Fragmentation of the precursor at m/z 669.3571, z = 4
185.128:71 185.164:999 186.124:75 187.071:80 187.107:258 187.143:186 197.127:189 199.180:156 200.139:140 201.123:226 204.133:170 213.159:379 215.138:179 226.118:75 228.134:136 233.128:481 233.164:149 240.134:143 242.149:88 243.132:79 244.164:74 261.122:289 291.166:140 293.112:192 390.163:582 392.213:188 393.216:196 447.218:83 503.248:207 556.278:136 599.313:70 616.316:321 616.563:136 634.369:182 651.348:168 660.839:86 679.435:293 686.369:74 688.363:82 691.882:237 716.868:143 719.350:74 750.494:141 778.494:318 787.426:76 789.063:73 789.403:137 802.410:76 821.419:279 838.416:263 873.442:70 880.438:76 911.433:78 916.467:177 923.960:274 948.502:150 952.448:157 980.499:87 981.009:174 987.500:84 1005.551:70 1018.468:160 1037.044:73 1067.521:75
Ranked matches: {"LVPYEIISDKDKPM[+15.9949]IEVIQNE[+57.0215]K": "less likely", "LVPYEIISDKDKPM[+15.9949]IEVIQNEK[+57.0215]": "less likely"}
Positional isomers that this scan does not fully resolve.
Fragment annotation for the first candidate: y3 at 447.218 | y5 at 688.363 | y6 at 787.426 | y7 at 916.467 | y14^2 at 880.438 | y15^2 at 923.960 | y15^3 at 616.316 | y16^2 at 980.499 | y17^2 at 1037.044 | y19^3 at 789.063 | y20^3 at 821.419 | b2 at 213.159 | y16-64^2 at 948.502 | a2 at 185.164 | PYE internal at 390.163 | PYEI internal at 503.248 | y19^3 isotope at 789.403 | y16^2 isotope at 981.009

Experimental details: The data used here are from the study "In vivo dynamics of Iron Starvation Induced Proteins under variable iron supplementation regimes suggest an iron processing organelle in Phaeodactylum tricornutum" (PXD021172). Source organism: Phaeodactylum tricornutum. The sample: material: cells. Digest: trypsin. Instrument | Q Exactive Plus.